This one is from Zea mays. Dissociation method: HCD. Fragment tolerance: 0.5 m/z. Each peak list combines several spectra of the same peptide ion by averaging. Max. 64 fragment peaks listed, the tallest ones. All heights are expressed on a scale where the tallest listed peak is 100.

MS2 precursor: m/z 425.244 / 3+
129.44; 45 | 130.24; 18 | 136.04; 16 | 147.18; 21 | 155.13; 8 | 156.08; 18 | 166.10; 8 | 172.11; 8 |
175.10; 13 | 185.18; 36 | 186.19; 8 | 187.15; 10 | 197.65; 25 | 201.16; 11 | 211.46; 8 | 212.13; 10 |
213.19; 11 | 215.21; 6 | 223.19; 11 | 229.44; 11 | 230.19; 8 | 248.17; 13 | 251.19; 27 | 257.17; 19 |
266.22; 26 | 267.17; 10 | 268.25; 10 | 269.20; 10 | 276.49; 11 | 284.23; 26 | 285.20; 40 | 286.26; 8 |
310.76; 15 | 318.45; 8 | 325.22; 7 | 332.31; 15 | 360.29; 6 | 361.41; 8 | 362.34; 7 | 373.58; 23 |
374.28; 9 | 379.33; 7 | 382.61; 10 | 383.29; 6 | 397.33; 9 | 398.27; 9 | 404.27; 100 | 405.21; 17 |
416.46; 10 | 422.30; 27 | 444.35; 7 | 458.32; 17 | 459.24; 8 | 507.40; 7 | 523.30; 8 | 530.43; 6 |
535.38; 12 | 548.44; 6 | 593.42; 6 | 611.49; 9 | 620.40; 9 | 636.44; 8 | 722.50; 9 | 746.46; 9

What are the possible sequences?
HFHLQTILHK (confidence 99%)

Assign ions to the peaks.
147.18 -> y1, 284.23 -> y2, 397.33 -> y3, 611.49 -> y5, 285.20 -> b2, 422.30 -> b3, 535.38 -> b4, 332.31 -> b5 2+, 266.22 -> y2-H2O, 379.33 -> y3-H2O, 593.42 -> y5-H2O, 722.50 -> y6-NH3, 361.41 -> y6-H2O 2+, 404.27 -> b3-H2O, 746.46 -> b6-H2O, 257.17 -> a2, 405.21 -> b3-H2O isotope

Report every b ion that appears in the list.
b2, b3, b4 and b5.

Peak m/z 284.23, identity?
Ion: y2. m/z: 284.23. Corresponds to the last 2 residues (HK), charge 1+.

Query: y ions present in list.
y1, y2, y3 and y5.

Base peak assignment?
m/z 404.27 is b3-H2O: the first 3 residues (HFH), charge 1+ after loss of water.